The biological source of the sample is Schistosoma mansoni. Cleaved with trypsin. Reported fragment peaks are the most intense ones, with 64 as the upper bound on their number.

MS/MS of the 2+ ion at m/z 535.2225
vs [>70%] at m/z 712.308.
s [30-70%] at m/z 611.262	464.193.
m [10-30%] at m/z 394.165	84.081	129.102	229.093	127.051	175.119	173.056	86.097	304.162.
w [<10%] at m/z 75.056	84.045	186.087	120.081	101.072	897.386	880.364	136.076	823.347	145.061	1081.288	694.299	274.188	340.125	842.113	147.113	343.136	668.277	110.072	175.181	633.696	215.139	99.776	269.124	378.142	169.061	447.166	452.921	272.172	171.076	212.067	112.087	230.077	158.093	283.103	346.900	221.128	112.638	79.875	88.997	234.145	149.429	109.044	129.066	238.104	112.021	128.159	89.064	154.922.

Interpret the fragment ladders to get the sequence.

From precursor m/z 535.2225 and charge 2+, the neutral mass comes to 1068.430 Da.

y series from the C-terminal end, starting value H2O + H+ (19.018):
y1 175.119: +156.101 = R
y2 304.162: +129.043 = E
y3 464.193: +160.031 = C(+57.02)
y4 611.262: +147.069 = F
y5 712.308: +101.046 = T
y7 897.386: +185.078 = maybe A + N, or G + Q; order not shown
The whole peptide (MH+) lies 172.05 above the last y ion, matching maybe D + G; order not shown

Reading the b ions from the N-terminus, with a proton (1.007) as the start:
b2 173.056: +172.049 = maybe D + G; order not shown
b3 230.077: +57.021 = G

b 230.077 plus y 712.308 differs from the neutral mass plus two protons by 128.06 = Q

These singly charged ions give only part of the sequence: {172.049}GQTFC(cam)ER.

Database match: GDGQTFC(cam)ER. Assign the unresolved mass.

The gap of 172.049 is GD, calculated 172.048.
Peptide mass: 1068.429 Da (calculated).

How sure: high
Peak labels:
m/z 84.045: imm E-H2O
m/z 101.072: imm Q
m/z 112.087: imm R-NH3
m/z 120.081: imm F
m/z 145.061: a2
m/z 158.093: y1-NH3
m/z 173.056: b2
m/z 175.119: y1
m/z 186.087: internal GQ
m/z 212.067: b3-H2O
m/z 230.077: b3
m/z 304.162: y2
m/z 340.125: b4-H2O
m/z 447.166: y3-NH3
m/z 464.193: y3
m/z 611.262: y4
m/z 694.299: y5-H2O
m/z 712.308: y5
m/z 823.347: y6-NH3
m/z 880.364: y7-NH3
m/z 897.386: y7